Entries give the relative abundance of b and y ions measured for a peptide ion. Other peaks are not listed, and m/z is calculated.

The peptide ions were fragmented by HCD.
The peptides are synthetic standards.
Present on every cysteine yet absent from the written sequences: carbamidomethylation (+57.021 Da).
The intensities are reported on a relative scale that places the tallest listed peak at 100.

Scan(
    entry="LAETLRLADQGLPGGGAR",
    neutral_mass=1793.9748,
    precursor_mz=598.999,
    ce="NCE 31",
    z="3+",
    productMz=[514.273, 257.640, 805.934, 1168.632, 185.128, 841.453, 417.220, 684.379, 175.119, 584.820, 741.413, 1281.716, 812.437, 690.889, 314.171, 627.357, 556.296, 556.309, 360.199, 415.219],
    ab=[100.00, 40.62, 28.81, 20.03, 18.43, 14.62, 14.26, 10.51, 10.36, 10.25, 9.95, 7.61, 4.16, 3.75, 3.49, 3.34, 2.90, 2.90, 2.80, 1.47],
    assignment=["y6", "y6^2+", "y16^2+", "b11", "b2", "y17^2+", "y5", "y8", "y1", "b11^2+", "y15^2+", "b12", "y9", "y14^2+", "b3", "y7", "y12^2+", "b10^2+", "y4", "b4"]
)

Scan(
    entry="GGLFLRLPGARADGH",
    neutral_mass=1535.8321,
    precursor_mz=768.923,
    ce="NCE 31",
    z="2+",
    productMz=[662.878, 156.077, 780.375, 893.459, 691.389, 569.846, 644.388, 228.134, 213.098, 375.203, 757.472, 399.162],
    ab=[100.00, 55.86, 15.77, 10.84, 10.48, 8.87, 7.95, 7.87, 4.60, 4.52, 3.99, 3.50],
    assignment=["b13^2+", "y1", "y8", "y9", "b14^2+", "b11^2+", "b6", "b3", "y2", "b4", "b7", "y4"]
)

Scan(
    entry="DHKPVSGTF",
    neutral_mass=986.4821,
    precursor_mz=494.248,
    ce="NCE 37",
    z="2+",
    productMz=[253.093, 166.086, 267.134, 381.188, 735.404, 577.309, 721.363, 607.309, 822.410, 361.185, 478.241, 664.341, 411.709, 436.735, 324.155],
    ab=[100.00, 69.63, 23.40, 22.95, 11.67, 7.46, 5.41, 5.36, 3.55, 3.17, 3.00, 2.42, 1.99, 1.40, 0.75],
    assignment=["b2", "y1", "y2", "b3", "y7", "b5", "b7", "y6", "b8", "b7^2+", "b4", "b6", "b8^2+", "y8^2+", "y3"]
)

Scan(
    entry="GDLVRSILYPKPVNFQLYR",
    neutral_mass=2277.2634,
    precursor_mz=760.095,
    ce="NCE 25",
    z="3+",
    productMz=[1036.557, 1017.573, 518.782, 631.356, 854.509, 840.436, 1242.720, 1261.705, 712.888, 939.505, 175.119, 1164.652, 741.425, 557.816, 670.390, 776.946, 338.182, 621.864, 579.325, 427.758, 286.140, 371.216],
    ab=[100.00, 88.13, 33.18, 25.51, 25.22, 14.97, 14.67, 10.10, 7.42, 6.32, 6.27, 4.64, 4.58, 4.03, 3.15, 3.11, 2.79, 2.61, 2.57, 2.25, 2.06, 2.01],
    assignment=["y8", "b9", "y8^2+", "y10^2+", "b8", "y6", "b11", "y10", "y11^2+", "y7", "y1", "y9", "b7", "b10^2+", "b12^2+", "b14^2+", "y2", "b11^2+", "y4", "b8^2+", "b3", "b7^2+"]
)

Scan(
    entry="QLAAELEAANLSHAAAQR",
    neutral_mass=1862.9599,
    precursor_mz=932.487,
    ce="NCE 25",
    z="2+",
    productMz=[1109.581, 967.507, 811.916, 1238.624, 740.380, 1038.544, 445.252, 1351.708, 897.468, 175.119, 653.348, 374.215, 853.464, 1419.723, 516.289, 626.351, 776.397, 826.430],
    ab=[100.00, 90.92, 84.96, 81.30, 70.36, 57.32, 33.47, 32.89, 26.78, 25.46, 24.32, 21.51, 21.46, 20.84, 20.09, 18.52, 18.43, 17.59],
    assignment=["y11", "y9", "y16^2+", "y12", "y7", "y10", "y4", "y13", "b9", "y1", "y6", "y3", "y8", "b14", "y5", "b6", "y15^2+", "b8"]
)

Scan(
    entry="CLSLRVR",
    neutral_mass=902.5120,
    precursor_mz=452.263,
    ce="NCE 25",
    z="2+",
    productMz=[175.119, 729.408, 274.122, 630.405, 274.187, 315.706],
    ab=[100.00, 55.66, 34.57, 32.20, 11.13, 8.23],
    assignment=["y1", "b6", "b2", "y5", "y2", "y5^2+"]
)

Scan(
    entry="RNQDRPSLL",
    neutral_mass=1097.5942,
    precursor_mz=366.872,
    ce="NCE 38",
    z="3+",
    productMz=[132.102, 514.237, 335.673, 427.715, 271.151, 670.338, 384.199],
    ab=[100.00, 75.49, 46.02, 20.96, 19.70, 13.72, 12.74],
    assignment=["y1", "b4", "b5^2+", "b7^2+", "b2", "b5", "b6^2+"]
)

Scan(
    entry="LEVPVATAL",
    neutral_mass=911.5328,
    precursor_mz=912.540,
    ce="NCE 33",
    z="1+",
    productMz=[243.134, 571.345, 439.255, 342.202, 203.139, 375.224, 609.361, 670.413, 538.324, 304.187, 710.408, 781.445, 474.292, 132.102],
    ab=[100.00, 95.46, 35.35, 31.23, 21.59, 14.23, 12.49, 10.57, 8.34, 7.60, 5.80, 3.56, 2.29, 1.98],
    assignment=["b2", "y6", "b4", "b3", "y2", "y4", "b6", "y7", "b5", "y3", "b7", "b8", "y5", "y1"]
)